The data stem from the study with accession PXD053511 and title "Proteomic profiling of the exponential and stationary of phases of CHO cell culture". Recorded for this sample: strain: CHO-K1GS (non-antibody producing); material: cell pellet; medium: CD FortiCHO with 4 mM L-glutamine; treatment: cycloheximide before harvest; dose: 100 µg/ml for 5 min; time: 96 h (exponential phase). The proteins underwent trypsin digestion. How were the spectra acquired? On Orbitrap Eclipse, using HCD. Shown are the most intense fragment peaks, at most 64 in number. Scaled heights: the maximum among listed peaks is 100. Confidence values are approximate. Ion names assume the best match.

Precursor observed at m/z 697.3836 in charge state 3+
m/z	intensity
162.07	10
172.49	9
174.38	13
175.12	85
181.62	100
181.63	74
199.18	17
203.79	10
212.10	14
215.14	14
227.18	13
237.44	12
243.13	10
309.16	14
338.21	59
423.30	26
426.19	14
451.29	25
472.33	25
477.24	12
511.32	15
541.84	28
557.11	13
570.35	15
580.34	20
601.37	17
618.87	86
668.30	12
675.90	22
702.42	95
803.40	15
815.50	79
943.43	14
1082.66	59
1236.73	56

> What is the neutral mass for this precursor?
Multiplying (m/z − 1.00728) by 3 gives a neutral mass of 2089.129 Da.

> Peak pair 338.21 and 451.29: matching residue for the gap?
A gap of 113.08 fits leucine or isoleucine (L/I), residue mass 113.08.

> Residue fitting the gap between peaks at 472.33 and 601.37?
gap=129.04; residue=glutamate (E); residue mass=129.04

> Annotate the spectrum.
y1 +R at 175.12 | y4 +ALL at 472.33 | y5 +E at 601.37 | y6 +T at 702.42 | y7 +L at 815.50 | y10 +PGI at 1082.66 | y10^2 at 541.84 | y11^2 +G at 570.35 | y12 +P at 1236.73 | y12^2 at 618.87 | y13^2 +N at 675.90 | b3 +(pyro)-QLL at 338.21 | b4 +L at 451.29 | b5 +E at 580.34 | a4 at 423.30 | int. LL-28 at 199.18 | int. NP at 212.10 | int. LT at 215.14 | int. LL at 227.18 | int. LE at 243.13 | int. PGPG at 309.16

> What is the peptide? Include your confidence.
(pyro)-QLLLEC(cam)NPGPGILTEALLR - 0.99

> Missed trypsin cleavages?
Count: 0.

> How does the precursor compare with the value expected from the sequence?
The error is +2.3 ppm, given a calculated m/z of 697.3820.